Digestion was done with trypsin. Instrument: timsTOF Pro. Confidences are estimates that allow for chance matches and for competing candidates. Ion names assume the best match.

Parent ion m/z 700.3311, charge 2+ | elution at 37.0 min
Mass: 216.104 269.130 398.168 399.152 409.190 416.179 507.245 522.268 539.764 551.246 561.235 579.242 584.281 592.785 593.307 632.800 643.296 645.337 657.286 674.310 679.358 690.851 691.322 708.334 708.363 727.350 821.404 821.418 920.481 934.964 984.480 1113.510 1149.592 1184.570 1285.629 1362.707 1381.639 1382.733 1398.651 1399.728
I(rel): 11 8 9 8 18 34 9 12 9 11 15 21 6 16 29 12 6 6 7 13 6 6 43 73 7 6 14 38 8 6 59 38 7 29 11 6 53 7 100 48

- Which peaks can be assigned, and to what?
  409.190 is y(3) +M[Oxidation]SR, 522.268 is y(4) +I, 593.307 is y(5) +A, 708.334 is y(6) +D, 821.418 is y(7) +I, 984.480 is y(8) +Y, 1113.510 is y(9) +E, 1184.570 is y(10) +A, 592.785 is y(10)^2+, 1285.629 is y(11) +T, 643.296 is y(11)^2+, 416.179 is b(4), 579.242 is b(5) +Y, 920.481 is y(8)-CH4SO, 584.281 is y(10)-NH3^2+, 398.168 is b(4)-H2O, 399.152 is b(4)-NH3, 561.235 is b(5)-H2O, 674.310 is b(6)-H2O, 551.246 is a(5), 691.322 is precursor-H2O^2+

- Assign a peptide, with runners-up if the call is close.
  NTAEYIDAIM[Oxidation]SR - 0.99